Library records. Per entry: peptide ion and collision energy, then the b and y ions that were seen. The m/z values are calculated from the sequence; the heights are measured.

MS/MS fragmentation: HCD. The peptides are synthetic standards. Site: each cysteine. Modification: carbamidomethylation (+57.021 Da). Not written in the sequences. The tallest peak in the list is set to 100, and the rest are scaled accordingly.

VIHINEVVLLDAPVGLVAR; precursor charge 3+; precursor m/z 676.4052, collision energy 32
Mz: 175.119 relInt: 5 ann: y1 / Mz: 213.160 relInt: 4 ann: b2 / Mz: 246.156 relInt: 1 ann: y2 / Mz: 345.224 relInt: 2 ann: y3
Mz: 350.219 relInt: 9 ann: b3 / Mz: 353.698 relInt: 2 ann: b6^2 / Mz: 356.229 relInt: 27 ann: y7^2 / Mz: 391.748 relInt: 4 ann: y8^2
Mz: 403.232 relInt: 9 ann: b7^2 / Mz: 452.766 relInt: 11 ann: b8^2 / Mz: 458.309 relInt: 4 ann: y4 / Mz: 463.303 relInt: 8 ann: b4
Mz: 509.308 relInt: 5 ann: b9^2 / Mz: 515.330 relInt: 29 ann: y5 / Mz: 565.850 relInt: 1 ann: b10^2 / Mz: 577.346 relInt: 2 ann: b5
Mz: 614.398 relInt: 13 ann: y6 / Mz: 623.364 relInt: 1 ann: b11^2 / Mz: 706.388 relInt: 25 ann: b6 / Mz: 711.451 relInt: 100 ann: y7
Mz: 782.488 relInt: 33 ann: y8 / Mz: 805.457 relInt: 49 ann: b7 / Mz: 897.515 relInt: 63 ann: y9 / Mz: 904.525 relInt: 69 ann: b8
Mz: 1010.599 relInt: 19 ann: y10 / Mz: 1017.609 relInt: 28 ann: b9 / Mz: 1123.683 relInt: 6 ann: y11 / Mz: 1130.693 relInt: 3 ann: b10
Mz: 1245.720 relInt: 5 ann: b11 / Mz: 1316.757 relInt: 4 ann: b12

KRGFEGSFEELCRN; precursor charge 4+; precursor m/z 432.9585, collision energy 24
Mz: 133.061 relInt: 10 ann: y1 / Mz: 225.100 relInt: 7 ann: y3^2 / Mz: 281.642 relInt: 13 ann: y4^2 / Mz: 289.162 relInt: 14 ann: y2
Mz: 346.163 relInt: 1 ann: y5^2 / Mz: 381.698 relInt: 15 ann: b7^2 / Mz: 449.193 relInt: 100 ann: y3 / Mz: 455.233 relInt: 59 ann: b8^2
Mz: 519.754 relInt: 63 ann: b9^2 / Mz: 532.924 relInt: 3 ann: b13^3 / Mz: 562.277 relInt: 37 ann: y4 / Mz: 584.275 relInt: 97 ann: b10^2
Mz: 618.336 relInt: 3 ann: b5 / Mz: 640.817 relInt: 2 ann: b11^2 / Mz: 675.357 relInt: 1 ann: b6 / Mz: 691.319 relInt: 14 ann: y5
Mz: 762.389 relInt: 3 ann: b7 / Mz: 909.458 relInt: 1 ann: b8

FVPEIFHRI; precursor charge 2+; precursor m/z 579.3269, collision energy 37
Mz: 132.102 relInt: 7 ann: y1 / Mz: 247.144 relInt: 8 ann: b2 / Mz: 288.203 relInt: 10 ann: y2 / Mz: 425.262 relInt: 18 ann: y3
Mz: 456.259 relInt: 23 ann: y7^2 / Mz: 572.330 relInt: 67 ann: y4 / Mz: 685.414 relInt: 73 ann: y5 / Mz: 814.457 relInt: 53 ann: y6
Mz: 911.510 relInt: 100 ann: y7

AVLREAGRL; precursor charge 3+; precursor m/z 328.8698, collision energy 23
Mz: 171.113 relInt: 5 ann: b2 / Mz: 351.206 relInt: 9 ann: y6^2 / Mz: 407.748 relInt: 100 ann: y7^2 / Mz: 457.283 relInt: 10 ann: y8^2

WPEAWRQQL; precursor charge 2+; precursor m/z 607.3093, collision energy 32
Mz: 132.102 relInt: 6 ann: y1 / Mz: 284.139 relInt: 7 ann: b2 / Mz: 413.182 relInt: 9 ann: b3 / Mz: 484.219 relInt: 7 ann: b4
Mz: 514.270 relInt: 36 ann: y8^2 / Mz: 544.320 relInt: 17 ann: y4 / Mz: 730.399 relInt: 23 ann: y5 / Mz: 801.437 relInt: 55 ann: y6
Mz: 930.479 relInt: 56 ann: y7 / Mz: 1027.532 relInt: 100 ann: y8 / Mz: 1082.517 relInt: 6 ann: b8

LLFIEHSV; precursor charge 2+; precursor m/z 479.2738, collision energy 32
Mz: 118.086 relInt: 4 ann: y1 / Mz: 205.118 relInt: 5 ann: y2 / Mz: 227.175 relInt: 51 ann: b2 / Mz: 342.177 relInt: 69 ann: y3
Mz: 366.190 relInt: 3 ann: y6^2 / Mz: 374.244 relInt: 5 ann: b3 / Mz: 471.220 relInt: 42 ann: y4 / Mz: 584.304 relInt: 33 ann: y5
Mz: 731.372 relInt: 100 ann: y6 / Mz: 844.456 relInt: 20 ann: y7

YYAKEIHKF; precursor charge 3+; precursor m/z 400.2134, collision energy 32
Mz: 166.086 relInt: 29 ann: y1 / Mz: 216.124 relInt: 9 ann: y3^2 / Mz: 272.666 relInt: 9 ann: y4^2 / Mz: 294.181 relInt: 97 ann: y2
Mz: 327.134 relInt: 18 ann: b2 / Mz: 398.171 relInt: 3 ann: b3 / Mz: 401.235 relInt: 61 ann: y6^2 / Mz: 431.240 relInt: 85 ann: y3
Mz: 436.753 relInt: 100 ann: y7^2 / Mz: 517.277 relInt: 2 ann: b8^2 / Mz: 518.285 relInt: 63 ann: y8^2 / Mz: 544.324 relInt: 28 ann: y4
Mz: 673.367 relInt: 54 ann: y5 / Mz: 768.393 relInt: 1 ann: b6 / Mz: 801.462 relInt: 32 ann: y6 / Mz: 872.499 relInt: 17 ann: y7

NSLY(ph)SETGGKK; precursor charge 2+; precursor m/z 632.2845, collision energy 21
Mz: 147.113 relInt: 12 ann: y1 / Mz: 202.082 relInt: 36 ann: b2 / Mz: 315.166 relInt: 38 ann: b3 / Mz: 389.251 relInt: 10 ann: y4
Mz: 490.298 relInt: 15 ann: y5 / Mz: 531.747 relInt: 80 ann: y9^2 / Mz: 558.196 relInt: 31 ann: b4 / Mz: 575.263 relInt: 77 ann: y10^2
Mz: 619.341 relInt: 3 ann: y6 / Mz: 706.373 relInt: 44 ann: y7 / Mz: 774.271 relInt: 5 ann: b6 / Mz: 875.318 relInt: 4 ann: b7
Mz: 949.403 relInt: 100 ann: y8 / Mz: 1062.487 relInt: 44 ann: y9 / Mz: 1117.456 relInt: 11 ann: b10

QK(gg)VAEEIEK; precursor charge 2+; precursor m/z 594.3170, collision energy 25
Mz: 147.113 relInt: 25 ann: y1 / Mz: 276.155 relInt: 27 ann: y2 / Mz: 371.204 relInt: 15 ann: b2 / Mz: 389.239 relInt: 17 ann: y3
Mz: 400.201 relInt: 1 ann: b6^2 / Mz: 470.272 relInt: 10 ann: b3 / Mz: 518.282 relInt: 28 ann: y4 / Mz: 530.288 relInt: 10 ann: y8^2
Mz: 647.325 relInt: 29 ann: y5 / Mz: 670.352 relInt: 3 ann: b5 / Mz: 718.362 relInt: 90 ann: y6 / Mz: 799.394 relInt: 5 ann: b6
Mz: 817.430 relInt: 100 ann: y7 / Mz: 912.479 relInt: 7 ann: b7 / Mz: 1041.521 relInt: 7 ann: b8 / Mz: 1059.568 relInt: 4 ann: y8

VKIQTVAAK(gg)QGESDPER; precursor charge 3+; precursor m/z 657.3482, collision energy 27
Mz: 175.119 relInt: 11 ann: y1 / Mz: 228.171 relInt: 26 ann: b2 / Mz: 341.255 relInt: 10 ann: b3 / Mz: 401.214 relInt: 70 ann: y3
Mz: 459.202 relInt: 5 ann: y8^2 / Mz: 469.313 relInt: 7 ann: b4 / Mz: 516.241 relInt: 10 ann: y4 / Mz: 527.324 relInt: 11 ann: b9^2
Mz: 570.361 relInt: 6 ann: b5 / Mz: 580.271 relInt: 20 ann: y9^2 / Mz: 591.354 relInt: 16 ann: b10^2 / Mz: 603.273 relInt: 27 ann: y5
Mz: 615.789 relInt: 13 ann: y10^2 / Mz: 619.864 relInt: 3 ann: b11^2 / Mz: 651.308 relInt: 27 ann: y11^2 / Mz: 669.429 relInt: 21 ann: b6
Mz: 684.386 relInt: 6 ann: b12^2 / Mz: 700.842 relInt: 9 ann: y12^2 / Mz: 732.316 relInt: 19 ann: y6 / Mz: 740.466 relInt: 14 ann: b7
Mz: 751.366 relInt: 15 ann: y13^2 / Mz: 785.415 relInt: 15 ann: b14^2 / Mz: 789.337 relInt: 100 ann: y7 / Mz: 811.504 relInt: 20 ann: b8
Mz: 815.395 relInt: 18 ann: y14^2 / Mz: 871.937 relInt: 34 ann: y15^2 / Mz: 917.396 relInt: 48 ann: y8 / Mz: 1053.641 relInt: 11 ann: b9
Mz: 1159.534 relInt: 8 ann: y9 / Mz: 1230.571 relInt: 5 ann: y10 / Mz: 1301.608 relInt: 7 ann: y11